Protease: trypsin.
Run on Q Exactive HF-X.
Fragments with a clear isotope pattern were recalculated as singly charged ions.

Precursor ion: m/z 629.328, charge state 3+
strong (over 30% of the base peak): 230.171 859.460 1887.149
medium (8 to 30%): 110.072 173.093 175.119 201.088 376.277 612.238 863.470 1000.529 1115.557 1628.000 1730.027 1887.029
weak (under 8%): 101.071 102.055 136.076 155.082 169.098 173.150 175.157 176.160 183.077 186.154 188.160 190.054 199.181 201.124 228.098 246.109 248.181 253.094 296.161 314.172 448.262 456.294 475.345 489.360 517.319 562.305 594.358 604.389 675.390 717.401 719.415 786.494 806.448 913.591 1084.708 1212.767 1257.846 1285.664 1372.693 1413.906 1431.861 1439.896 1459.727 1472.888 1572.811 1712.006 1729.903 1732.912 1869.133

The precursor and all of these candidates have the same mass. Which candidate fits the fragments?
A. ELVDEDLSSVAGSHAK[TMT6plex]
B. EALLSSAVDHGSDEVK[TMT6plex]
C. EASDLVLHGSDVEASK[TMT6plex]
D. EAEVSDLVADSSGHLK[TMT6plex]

B.

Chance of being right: 99%
Peak identities:
102.055  a1
110.072  immonium H
173.093  a2
183.077  b2-H2O
201.088  b2
228.098  internal-SSA-H2O
230.171  intact tag
246.109  internal-SSA
296.161  b3-H2O
314.172  b3
376.277  y1
475.345  y2
604.389  y3
719.415  y4
806.448  y5
863.470  y6
1000.529  y7
1115.557  y8
1285.664  y10
1372.693  y11
1459.727  y12
1572.811  y13